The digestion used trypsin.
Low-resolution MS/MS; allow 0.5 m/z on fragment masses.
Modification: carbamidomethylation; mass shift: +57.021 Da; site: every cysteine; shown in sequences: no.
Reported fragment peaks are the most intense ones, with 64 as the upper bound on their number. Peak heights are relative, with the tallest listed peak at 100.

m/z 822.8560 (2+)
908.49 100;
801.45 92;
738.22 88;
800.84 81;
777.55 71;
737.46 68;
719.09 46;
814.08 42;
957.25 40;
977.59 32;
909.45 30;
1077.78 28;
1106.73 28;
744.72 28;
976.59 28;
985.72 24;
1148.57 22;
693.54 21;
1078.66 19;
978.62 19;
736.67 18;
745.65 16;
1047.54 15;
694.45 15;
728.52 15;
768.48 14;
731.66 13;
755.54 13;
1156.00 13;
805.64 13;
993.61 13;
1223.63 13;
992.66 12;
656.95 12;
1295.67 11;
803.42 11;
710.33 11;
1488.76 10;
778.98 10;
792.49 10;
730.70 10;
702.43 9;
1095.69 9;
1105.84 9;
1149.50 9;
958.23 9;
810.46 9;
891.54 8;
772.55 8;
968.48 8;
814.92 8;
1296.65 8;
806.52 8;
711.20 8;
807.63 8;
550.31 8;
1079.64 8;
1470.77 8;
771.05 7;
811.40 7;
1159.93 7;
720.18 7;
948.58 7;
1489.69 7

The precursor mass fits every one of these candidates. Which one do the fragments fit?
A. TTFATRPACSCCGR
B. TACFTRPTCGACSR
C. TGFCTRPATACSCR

B, namely TACFTRPTCGACSR.

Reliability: very high
Labelled peaks: y5 at 550.31; y11++ at 656.95; y6 at 710.33; b6 at 737.46; y13++ at 772.55; parent-H2O++ at 814.08; y8 at 908.49; y8 13C at 909.45; y9-NH3 at 1047.54; y10-NH3 at 1148.57; y10-NH3 13C at 1149.50; b11 at 1223.63; b13 at 1470.77